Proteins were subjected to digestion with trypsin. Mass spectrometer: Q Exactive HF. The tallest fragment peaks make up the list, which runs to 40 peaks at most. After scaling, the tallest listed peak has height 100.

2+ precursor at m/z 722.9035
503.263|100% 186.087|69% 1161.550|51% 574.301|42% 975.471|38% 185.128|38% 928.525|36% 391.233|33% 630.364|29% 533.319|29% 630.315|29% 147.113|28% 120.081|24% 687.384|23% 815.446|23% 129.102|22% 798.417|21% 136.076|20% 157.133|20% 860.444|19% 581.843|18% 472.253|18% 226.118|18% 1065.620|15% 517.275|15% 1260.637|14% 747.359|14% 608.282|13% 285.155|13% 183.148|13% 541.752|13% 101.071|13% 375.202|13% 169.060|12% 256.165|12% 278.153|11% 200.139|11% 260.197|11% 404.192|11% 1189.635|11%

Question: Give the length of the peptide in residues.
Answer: 13 amino acid residues.

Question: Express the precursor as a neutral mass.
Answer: It is 1443.792 Da, since (m/z − 1.00728) × 2 gives that value.

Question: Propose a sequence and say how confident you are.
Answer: IAANFLQIAPQMK
Match confidence: 99%

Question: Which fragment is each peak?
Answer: 147.113 -> y1; 278.153 -> y2; 503.263 -> y4; 574.301 -> y5; 687.384 -> y6; 815.446 -> y7; 928.525 -> y8; 1189.635 -> y10; 185.128 -> b2; 256.165 -> b3; 517.275 -> b5; 630.364 -> b6; 129.102 -> y1-H2O; 798.417 -> y7-NH3; 157.133 -> a2; 186.087 -> AN internal; 226.118 -> PQ internal; 375.202 -> NFL internal; 404.192 -> AANF internal; 101.071 -> Q immonium; 120.081 -> F immonium

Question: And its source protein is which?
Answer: Rho guanine nucleotide exchange factor 7-like isoform X1 (LOC116303476, A0A6P8IPT7, Actinia tenebrosa), residues 317 to 329.

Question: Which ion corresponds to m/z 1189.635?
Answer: m/z: 1189.635 | Ion: y10 | Description: the last 10 residues (NFLQIAPQMK), charge 1+

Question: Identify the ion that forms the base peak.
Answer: For m/z 503.263, the assignment is y4: the last 4 residues (PQMK), charge 1+.